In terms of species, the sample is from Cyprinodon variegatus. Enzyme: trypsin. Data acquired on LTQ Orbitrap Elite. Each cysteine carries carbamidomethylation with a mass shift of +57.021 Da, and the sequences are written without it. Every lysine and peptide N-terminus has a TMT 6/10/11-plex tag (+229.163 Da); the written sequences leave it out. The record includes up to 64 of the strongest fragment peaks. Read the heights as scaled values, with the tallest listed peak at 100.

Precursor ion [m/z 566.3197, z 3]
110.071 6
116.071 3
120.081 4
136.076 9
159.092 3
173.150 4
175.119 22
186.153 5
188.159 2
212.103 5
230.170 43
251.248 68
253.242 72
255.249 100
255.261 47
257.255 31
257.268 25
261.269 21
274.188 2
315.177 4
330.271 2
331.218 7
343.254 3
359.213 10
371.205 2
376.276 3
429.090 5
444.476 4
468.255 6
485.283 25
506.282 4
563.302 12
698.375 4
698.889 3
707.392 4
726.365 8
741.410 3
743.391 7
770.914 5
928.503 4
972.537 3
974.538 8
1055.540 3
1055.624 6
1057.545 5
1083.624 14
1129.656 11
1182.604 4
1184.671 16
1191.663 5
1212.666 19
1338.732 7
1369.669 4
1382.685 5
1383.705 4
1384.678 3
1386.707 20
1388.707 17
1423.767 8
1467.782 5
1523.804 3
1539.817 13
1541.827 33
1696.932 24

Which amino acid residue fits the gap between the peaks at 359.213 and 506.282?
The spacing of 147.069 matches phenylalanine (F), whose residue mass is 147.068.

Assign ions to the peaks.
m/z 175.119: y(1) +R
m/z 274.188: y(2) +V
m/z 485.283: y(4) +PN
m/z 1191.663: y(8)
m/z 1338.732: y(9) +F
m/z 359.213: b(1) +E
m/z 506.282: b(2) +F
m/z 563.302: b(3) +G
m/z 726.365: b(4) +Y
m/z 1083.624: b(5) +K
m/z 1212.666: b(6) +E
m/z 1423.767: b(8) +PN
m/z 371.205: y(3)-17
m/z 468.255: y(4)-17
m/z 331.218: a(1)
m/z 698.375: a(4)
m/z 1055.624: a(5)
m/z 1184.671: a(6)
m/z 1696.932: parent
m/z 120.081: Imm-F
m/z 136.076: Imm-Y
m/z 230.170: tag ion

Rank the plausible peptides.
  EFGYKEPNVR, probability 0.99

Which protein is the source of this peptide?
Arsenite methyltransferase (A0A3Q2GNH6), residues 125 to 134.

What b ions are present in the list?
b1, b2, b3, b4, b5, b6 and b8.